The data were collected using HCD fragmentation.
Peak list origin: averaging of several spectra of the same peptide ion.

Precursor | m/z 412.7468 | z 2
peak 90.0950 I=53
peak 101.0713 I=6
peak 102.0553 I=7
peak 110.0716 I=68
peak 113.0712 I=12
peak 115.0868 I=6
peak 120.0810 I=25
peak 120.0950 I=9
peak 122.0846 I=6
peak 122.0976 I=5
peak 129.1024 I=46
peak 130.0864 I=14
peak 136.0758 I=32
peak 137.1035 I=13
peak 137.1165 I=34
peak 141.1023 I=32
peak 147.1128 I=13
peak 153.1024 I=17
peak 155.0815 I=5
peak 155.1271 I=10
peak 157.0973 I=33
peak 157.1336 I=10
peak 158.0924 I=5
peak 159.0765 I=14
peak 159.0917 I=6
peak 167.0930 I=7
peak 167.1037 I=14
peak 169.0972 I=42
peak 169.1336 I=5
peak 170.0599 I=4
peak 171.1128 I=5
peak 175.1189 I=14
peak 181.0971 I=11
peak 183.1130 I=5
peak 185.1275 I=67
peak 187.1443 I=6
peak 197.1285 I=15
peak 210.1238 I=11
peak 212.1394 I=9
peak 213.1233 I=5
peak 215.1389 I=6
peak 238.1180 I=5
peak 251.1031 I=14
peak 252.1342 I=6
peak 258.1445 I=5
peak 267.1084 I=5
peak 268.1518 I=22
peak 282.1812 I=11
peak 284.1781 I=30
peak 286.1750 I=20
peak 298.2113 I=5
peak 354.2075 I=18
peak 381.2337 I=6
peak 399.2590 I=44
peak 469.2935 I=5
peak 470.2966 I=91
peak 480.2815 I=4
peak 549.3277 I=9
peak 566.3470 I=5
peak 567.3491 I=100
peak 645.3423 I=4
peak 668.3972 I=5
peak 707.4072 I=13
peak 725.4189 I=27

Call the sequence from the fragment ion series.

The neutral mass calculated from the precursor m/z 412.7468 and charge 2+ is 823.479 Da.

y fragments, read from the C-terminus, starting with one water and one proton (19.018):
y1 185.1275: +166.1097 = R(+10.01)
y2 286.1750: +101.0475 = T
y3 399.2590: +113.0840 = L/I
y4 470.2966: +71.0376 = A
y5 567.3491: +97.0525 = P
y6 668.3972: +101.0481 = T
y7 725.4189: +57.0217 = G
From the last y ion to the intact peptide (MH+): 99.07 = V

b series, N-terminal residue first, counted from a proton (1.007):
b? 157.0973: +156.0900 = maybe R, or G + V; order not shown
b? 258.1445: +101.0472 = T

We match the spectrum to VGTPAITR[Label:13C(6)15N(4)], calculated mass 823.479 Da. Note that the steps do not separate L from I.

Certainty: 0.99
Annotated peaks:
ion	m/z
y1+ +R[Label:13C(6)15N(4)]	185.1275
y2+ +T	286.1750
y3+ +I	399.2590
y4+ +A	470.2966
y5+ +P	567.3491
y5++	284.1781
y6+ +T	668.3972
y7+ +G	725.4189
b2+ +VG	157.0973
b3+ +T	258.1445
y7-H2O+	707.4072
y7-H2O++	354.2075
a2+	129.1024
int PA-CO	141.1023
int GT	159.0765
int PA	169.0972
int IT-CO	187.1443
int IT-H2O	197.1285
int IT	215.1389
int PAI	282.1812